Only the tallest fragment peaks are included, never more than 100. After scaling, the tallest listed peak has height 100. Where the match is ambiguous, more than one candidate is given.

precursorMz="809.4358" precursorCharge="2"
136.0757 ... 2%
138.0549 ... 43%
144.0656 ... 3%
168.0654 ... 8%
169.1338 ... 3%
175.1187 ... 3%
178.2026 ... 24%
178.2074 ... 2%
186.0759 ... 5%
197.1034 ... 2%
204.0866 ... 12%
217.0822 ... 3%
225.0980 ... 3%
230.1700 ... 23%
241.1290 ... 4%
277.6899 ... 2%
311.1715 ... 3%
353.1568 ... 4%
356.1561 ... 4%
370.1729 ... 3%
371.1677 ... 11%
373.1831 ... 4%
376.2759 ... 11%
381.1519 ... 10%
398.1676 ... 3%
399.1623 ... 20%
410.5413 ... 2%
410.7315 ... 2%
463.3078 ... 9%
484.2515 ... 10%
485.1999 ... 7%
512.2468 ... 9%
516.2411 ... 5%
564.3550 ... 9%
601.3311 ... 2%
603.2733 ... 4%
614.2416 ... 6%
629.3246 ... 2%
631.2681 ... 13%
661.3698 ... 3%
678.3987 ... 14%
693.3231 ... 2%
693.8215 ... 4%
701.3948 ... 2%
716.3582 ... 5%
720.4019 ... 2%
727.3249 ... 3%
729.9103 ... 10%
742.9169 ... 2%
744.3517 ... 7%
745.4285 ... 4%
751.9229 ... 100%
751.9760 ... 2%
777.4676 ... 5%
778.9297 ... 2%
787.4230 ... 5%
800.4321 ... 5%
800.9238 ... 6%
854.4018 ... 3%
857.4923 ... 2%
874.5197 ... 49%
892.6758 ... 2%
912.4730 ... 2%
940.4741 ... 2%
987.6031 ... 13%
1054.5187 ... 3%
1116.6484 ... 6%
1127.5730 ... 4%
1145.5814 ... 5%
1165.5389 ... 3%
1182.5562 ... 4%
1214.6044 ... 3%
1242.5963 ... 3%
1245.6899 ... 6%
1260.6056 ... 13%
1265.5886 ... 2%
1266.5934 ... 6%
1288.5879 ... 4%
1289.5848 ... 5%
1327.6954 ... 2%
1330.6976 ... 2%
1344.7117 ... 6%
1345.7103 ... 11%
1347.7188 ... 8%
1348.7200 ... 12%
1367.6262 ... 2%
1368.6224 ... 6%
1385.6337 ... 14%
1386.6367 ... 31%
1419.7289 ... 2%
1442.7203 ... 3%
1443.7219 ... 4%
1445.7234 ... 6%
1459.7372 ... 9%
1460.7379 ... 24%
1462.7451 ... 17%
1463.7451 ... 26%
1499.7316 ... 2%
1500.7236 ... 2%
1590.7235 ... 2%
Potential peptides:
  DTREELPVNTSK[+229.1629] - secure, 99%
PTMs: a TMT 6/10/11-plex tag on K12
Molecular formula: C65[13C]4H117N18[15N]O25
Monoisotopic mass: 1616.8573 Da
Precursor error: -0.1 ppm
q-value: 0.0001
Taxon: Mus musculus
Measured neutral mass: 1616.857 Da
Labelled peaks:
b2 217.0822
intact tag 230.1700
PVN internal 311.1715
b3-17 356.1561
b3 373.1831
y1 376.2759
y2 463.3078
b4-17 485.1999
TREE internal 516.2411
y3 564.3550
a5 603.2733
b5-17 614.2416
b5 631.2681
y4-17 661.3698
y4 678.3987
y10^2 701.3948
a6 716.3582
b6-17 727.3249
y11-18^2 742.9169
b6 744.3517
y11^2 751.9229
y5 777.4676
prec-18^2 800.4321
prec-17^2 800.9238
y6-17 857.4923
y6 874.5197
a8 912.4730
b8 940.4741
y7 987.6031
b9 1054.5187
y8 1116.6484
a11 1214.6044
b11 1242.5963
y9 1245.6899

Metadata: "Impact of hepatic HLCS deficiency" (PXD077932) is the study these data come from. The specimen is from Mus musculus. Sample details: run type: fraction series; material: liver; genotype: Hlcs floxed; time: 24 h fasted; tmt mix: eGFP-injected control and iCre-injected Hlcs liver knockout; fraction: 5. Enzymatic digestion was performed using trypsin. Data were collected with HCD fragmentation on Orbitrap Fusion Lumos.